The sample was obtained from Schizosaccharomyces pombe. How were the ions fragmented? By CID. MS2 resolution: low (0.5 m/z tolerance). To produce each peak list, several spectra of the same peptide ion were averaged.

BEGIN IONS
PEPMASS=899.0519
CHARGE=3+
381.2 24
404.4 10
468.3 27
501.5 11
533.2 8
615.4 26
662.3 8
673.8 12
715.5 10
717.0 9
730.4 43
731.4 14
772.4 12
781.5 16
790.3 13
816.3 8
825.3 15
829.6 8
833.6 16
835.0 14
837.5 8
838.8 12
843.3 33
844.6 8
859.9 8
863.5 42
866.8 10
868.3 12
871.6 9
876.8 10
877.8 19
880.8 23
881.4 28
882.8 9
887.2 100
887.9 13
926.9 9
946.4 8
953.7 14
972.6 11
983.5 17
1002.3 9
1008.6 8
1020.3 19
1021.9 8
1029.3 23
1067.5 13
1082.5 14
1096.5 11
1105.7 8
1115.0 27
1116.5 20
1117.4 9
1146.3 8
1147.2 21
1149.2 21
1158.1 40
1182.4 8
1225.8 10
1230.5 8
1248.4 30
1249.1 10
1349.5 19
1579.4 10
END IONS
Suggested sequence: SSASAEEQTEDITTESGELDFSSM[Oxidation]K
Posterior probability: 0.99
Other candidates: none in contention
Modified residues: oxidation on M24
Formula: C108H171N27O51S
Theoretical neutral mass: 2694.1338 Da
Explained intensity: 48%
Protein match: Probable eukaryotic translation initiation factor 2 subunit beta (tif212, P56329)
Order not fixed by the main ion series: S1-A3, T9-E10, D11-I12, T14-E15, S23-K25
Fragment ions:
mz,ion
381.2,y3
468.3,y4
533.2,b6
615.4,y5
662.3,b7
673.8,y12(2+)
717.0,b14-H2O(2+)
730.4,y6
731.4,y6 M+1
790.3,b8 or b15(2+)
838.8,y15(2+)
843.3,y7
926.9,b18(2+)
953.7,y17(2+)
972.6,y8
983.5,b19(2+)
1002.3,b10-H2O
1008.6,y18-H2O(2+)
1020.3,b10
1029.3,y9
1105.7,b21-H2O(2+)
1116.5,y10
1146.3,y20(2+)
1149.2,b22-H2O(2+)
1158.1,b22(2+)
1182.4,y21(2+)
1225.8,y22(2+)
1230.5,b12-H2O
1248.4,b12
1349.5,b13